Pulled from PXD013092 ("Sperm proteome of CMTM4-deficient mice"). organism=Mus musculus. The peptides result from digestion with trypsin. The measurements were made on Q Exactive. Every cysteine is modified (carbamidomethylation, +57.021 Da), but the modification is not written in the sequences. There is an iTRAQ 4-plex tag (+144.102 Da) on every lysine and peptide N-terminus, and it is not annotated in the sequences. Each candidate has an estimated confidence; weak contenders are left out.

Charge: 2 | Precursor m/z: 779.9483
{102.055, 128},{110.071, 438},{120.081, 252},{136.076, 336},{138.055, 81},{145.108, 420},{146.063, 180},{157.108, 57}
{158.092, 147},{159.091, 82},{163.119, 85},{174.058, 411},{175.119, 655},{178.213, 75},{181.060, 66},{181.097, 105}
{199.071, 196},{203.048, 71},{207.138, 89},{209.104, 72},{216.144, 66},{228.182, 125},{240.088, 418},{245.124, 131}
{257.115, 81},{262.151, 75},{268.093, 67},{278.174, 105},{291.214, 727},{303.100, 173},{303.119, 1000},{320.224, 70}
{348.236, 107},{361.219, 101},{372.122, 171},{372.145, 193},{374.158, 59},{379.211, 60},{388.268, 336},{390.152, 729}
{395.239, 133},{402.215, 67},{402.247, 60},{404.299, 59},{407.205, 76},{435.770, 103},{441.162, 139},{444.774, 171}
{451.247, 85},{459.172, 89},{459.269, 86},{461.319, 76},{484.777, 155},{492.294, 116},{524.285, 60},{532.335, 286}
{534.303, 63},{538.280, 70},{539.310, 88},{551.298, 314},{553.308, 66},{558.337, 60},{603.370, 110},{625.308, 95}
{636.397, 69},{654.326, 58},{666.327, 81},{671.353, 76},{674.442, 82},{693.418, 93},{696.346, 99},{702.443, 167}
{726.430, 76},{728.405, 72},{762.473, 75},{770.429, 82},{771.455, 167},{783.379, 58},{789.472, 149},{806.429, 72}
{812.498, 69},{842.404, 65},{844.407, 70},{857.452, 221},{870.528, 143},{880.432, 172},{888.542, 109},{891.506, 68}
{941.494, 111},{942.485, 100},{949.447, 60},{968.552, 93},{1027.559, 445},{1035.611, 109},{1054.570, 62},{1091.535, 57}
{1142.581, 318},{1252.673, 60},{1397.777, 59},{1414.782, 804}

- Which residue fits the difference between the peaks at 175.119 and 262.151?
  With a residue mass of 87.032, serine (S) matches the gap of 87.032.

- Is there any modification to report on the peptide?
  Modifications to report: none.

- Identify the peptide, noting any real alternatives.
  KDAVSVFYVSR
Confidence: very strong, 99%
Also possible: -

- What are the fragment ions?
  y1 (175.119), y2 (262.151), y3 (361.219), y4 (524.285), y5 (671.353), y6 (770.429), y7 (857.452), y9 (1027.559), y10 (1142.581), b2 (532.335), b3 (603.370), b4 (702.443), b5 (789.472), b5²⁺ (395.239), b6 (888.542), b6²⁺ (444.774), b7 (1035.611), y1-H2O (157.108), y1-NH3 (158.092), y2-NH3 (245.124), y5-NH3 (654.326), b5-H2O (771.455), b6-H2O (870.528), b6-H2O²⁺ (435.770), a4 (674.442), imm F (120.081), imm Y (136.076), whole tag (145.108)

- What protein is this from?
  Long-chain fatty acid transport protein 2 (Slc27a2, O35488), residues 174 to 184.